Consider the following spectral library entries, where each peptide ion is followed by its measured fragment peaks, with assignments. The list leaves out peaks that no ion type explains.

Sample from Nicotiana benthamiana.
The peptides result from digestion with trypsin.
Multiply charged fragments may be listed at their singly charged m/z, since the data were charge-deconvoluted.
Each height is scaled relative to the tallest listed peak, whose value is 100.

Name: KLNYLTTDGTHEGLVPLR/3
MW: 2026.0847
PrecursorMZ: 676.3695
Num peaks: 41
101.108 5 a1
110.072 36 immonium H
136.076 19 immonium Y
159.076 8 int. GT
175.119 25 y1
187.071 9 int. EG
228.134 9 int. LN
242.186 6 b2
250.118 9 int. NY-CO
278.113 10 int. NY
339.202 8 b3-NH3
368.229 8 y3-NH3
385.255 40 y3
391.197 17 int. LNY
484.324 15 y4
597.408 7 y5
632.377 5 b5
654.430 58 y6
783.472 46 y7
920.531 37 y8
949.499 6 b8
1021.579 5 y9
1078.600 34 y10
1089.557 7 b10-H2O
1107.567 10 b10
1193.628 12 y11
1216.633 6 a11
1244.627 9 b11
1294.676 21 y12
1373.668 8 b12
1377.710 7 y13-H2O
1395.722 39 y13
1430.691 12 b13
1490.797 5 y14-H2O
1508.806 27 y14
1543.774 6 b14
1671.868 13 y15
1767.898 8 y16-H2O
1785.911 24 y16
1898.995 13 y17
2027.092 100 prec
P(correct): 0.99

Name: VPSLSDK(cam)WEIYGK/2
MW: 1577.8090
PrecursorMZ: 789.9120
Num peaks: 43
129.102 15 y1-H2O
130.086 5 y1-NH3
136.076 10 immonium Y
147.113 12 y1
157.097 4 int. PS-CO
167.082 3 int. PS-H2O
169.134 20 a2
173.128 3 int. SL-CO
185.092 9 int. PS
186.124 6 y2-H2O
197.128 13 b2
201.123 3 int. SL
204.134 32 y2
266.150 6 b3-H2O
280.165 7 int. PSL-H2O
284.160 11 b3
298.176 7 int. PSL
367.197 39 y3
369.250 4 a4
379.233 3 b4-H2O
385.208 2 int. PSLS
397.244 2 b4
480.282 12 y4
501.242 3 int. K(cam)WE
599.304 5 b6
609.324 6 y5
685.353 4 int. PSLSDK(cam)
784.419 3 b7
795.403 11 y6
970.499 3 b8
980.520 12 y7
1095.547 10 y8
1099.542 15 b9
1164.571 2 y9-H2O
1182.579 30 y9
1212.624 11 b10
1295.663 18 y10
1364.686 3 y11-H2O
1375.690 3 b11
1382.695 35 y11
1461.735 7 y12-H2O
1479.748 100 y12
1578.816 67 prec
P(correct): 0.90

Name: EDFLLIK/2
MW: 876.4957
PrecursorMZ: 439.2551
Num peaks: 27
102.055 7 a1
120.081 100 immonium F
129.102 26 y1-H2O
130.086 32 y1-NH3
147.113 71 y1
199.180 16 int. LL-CO
217.082 4 a2
227.066 12 b2-H2O
227.175 13 int. LL
233.165 9 int. FL-CO
235.107 4 int. DF-CO
242.186 5 y2-H2O
245.077 4 b2
260.197 53 y2
261.160 9 int. FL
263.102 2 int. DF
317.220 2 y5++
373.281 57 y3
374.134 15 b3-H2O
374.244 10 int. FLL
376.186 4 int. DFL
392.145 2 b3
486.365 29 y4
487.219 15 b4-H2O
489.270 3 int. DFLL
633.433 23 y5
748.460 6 y6
P(correct): 0.98